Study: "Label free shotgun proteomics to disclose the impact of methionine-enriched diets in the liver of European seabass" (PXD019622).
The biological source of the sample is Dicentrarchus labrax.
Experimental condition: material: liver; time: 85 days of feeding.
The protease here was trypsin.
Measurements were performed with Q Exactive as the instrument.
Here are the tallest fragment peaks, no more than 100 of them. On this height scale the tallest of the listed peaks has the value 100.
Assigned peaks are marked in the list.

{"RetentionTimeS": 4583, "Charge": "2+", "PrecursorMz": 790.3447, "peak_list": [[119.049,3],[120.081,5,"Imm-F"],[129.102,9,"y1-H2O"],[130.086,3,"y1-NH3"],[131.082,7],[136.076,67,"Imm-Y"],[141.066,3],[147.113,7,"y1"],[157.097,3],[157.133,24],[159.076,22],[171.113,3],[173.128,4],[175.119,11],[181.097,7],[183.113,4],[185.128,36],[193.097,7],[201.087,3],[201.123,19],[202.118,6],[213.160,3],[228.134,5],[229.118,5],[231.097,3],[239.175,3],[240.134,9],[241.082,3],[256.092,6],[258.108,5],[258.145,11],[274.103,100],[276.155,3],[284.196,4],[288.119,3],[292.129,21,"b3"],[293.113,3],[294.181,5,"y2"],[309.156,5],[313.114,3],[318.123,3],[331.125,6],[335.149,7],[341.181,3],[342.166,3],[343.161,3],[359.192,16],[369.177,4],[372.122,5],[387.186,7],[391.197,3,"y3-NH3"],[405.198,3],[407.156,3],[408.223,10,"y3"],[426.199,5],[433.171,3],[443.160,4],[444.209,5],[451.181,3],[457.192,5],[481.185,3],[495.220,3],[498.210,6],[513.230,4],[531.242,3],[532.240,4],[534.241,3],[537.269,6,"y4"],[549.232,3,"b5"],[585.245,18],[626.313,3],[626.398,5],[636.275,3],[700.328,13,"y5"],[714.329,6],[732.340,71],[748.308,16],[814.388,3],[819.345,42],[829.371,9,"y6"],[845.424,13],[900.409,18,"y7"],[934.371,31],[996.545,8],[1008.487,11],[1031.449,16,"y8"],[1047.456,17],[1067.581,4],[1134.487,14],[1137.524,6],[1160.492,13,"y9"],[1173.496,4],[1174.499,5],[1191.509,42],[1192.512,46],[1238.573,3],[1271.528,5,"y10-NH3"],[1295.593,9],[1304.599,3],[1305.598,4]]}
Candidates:
1) AGYQEMAEYENFK (90%)
PTMs: none
Monoisotopic mass: 1578.6661 Da
Matched intensity: 20%
Bond coverage: 10 of 12
Protein match: Protein transport protein SEC23 (sec23b, A0A8C4IAY9)
Location: 671-683
Taxon: Dicentrarchus labrax
Order not fixed by the main ion series: A1-Y3